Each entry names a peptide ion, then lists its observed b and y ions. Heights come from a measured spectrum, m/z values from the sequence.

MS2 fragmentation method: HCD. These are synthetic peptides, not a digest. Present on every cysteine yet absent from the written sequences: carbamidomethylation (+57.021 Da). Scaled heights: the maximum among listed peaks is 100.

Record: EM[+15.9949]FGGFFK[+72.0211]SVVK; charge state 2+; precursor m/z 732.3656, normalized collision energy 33
(147.113, 46) [y1] (246.181, 32) [y2] (277.085, 43) [b2] (345.250, 12) [y3] (424.154, 5) [b3] (432.282, 46) [y4] (632.398, 40) [y5] (779.466, 50) [y6]
(926.535, 36) [y7] (983.556, 56) [y8] (1040.578, 100) [y9] (1187.646, 86) [y10]

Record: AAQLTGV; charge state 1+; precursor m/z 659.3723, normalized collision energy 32
(143.081, 16) [b2] (175.108, 4) [y2] (271.140, 100) [b3] (276.155, 8) [y3] (384.224, 22) [b4] (389.239, 6) [y4] (485.272, 13) [b5] (517.298, 2) [y5]
(542.293, 3) [b6]

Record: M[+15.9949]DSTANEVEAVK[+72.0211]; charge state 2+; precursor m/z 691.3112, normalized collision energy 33
(263.070, 100) [b2] (350.102, 21) [b3] (389.239, 9) [y3] (746.393, 17) [y6] (860.436, 50) [y7] (931.473, 50) [y8] (1032.521, 47) [y9] (1119.553, 47) [y10]
(1234.580, 21) [y11]

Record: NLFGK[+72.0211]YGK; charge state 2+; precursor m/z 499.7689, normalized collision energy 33
(147.113, 11) [y1] (204.134, 15) [y2] (228.134, 22) [b2] (284.160, 2) [y4^2+] (367.198, 45) [y3] (375.203, 10) [b3] (386.205, 3) [y6^2+] (567.314, 10) [y4]
(624.335, 62) [y5] (771.404, 100) [y6] (884.488, 3) [y7]

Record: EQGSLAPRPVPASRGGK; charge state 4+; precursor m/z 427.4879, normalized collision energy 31
(147.113, 1) [y1] (258.108, 2) [b2] (261.156, 1) [y3] (336.693, 25) [y7^2+] (374.556, 27) [y11^3+] (398.235, 33) [y12^3+] (435.930, 10) [y13^3+] (464.941, 3) [y14^3+]
(483.948, 3) [y15^3+] (504.289, 9) [y5] (512.804, 2) [y10^2+] (561.331, 100) [y11^2+] (575.326, 14) [y6] (596.849, 73) [y12^2+] (653.391, 26) [y13^2+] (672.379, 26) [y7]
(868.500, 5) [y9]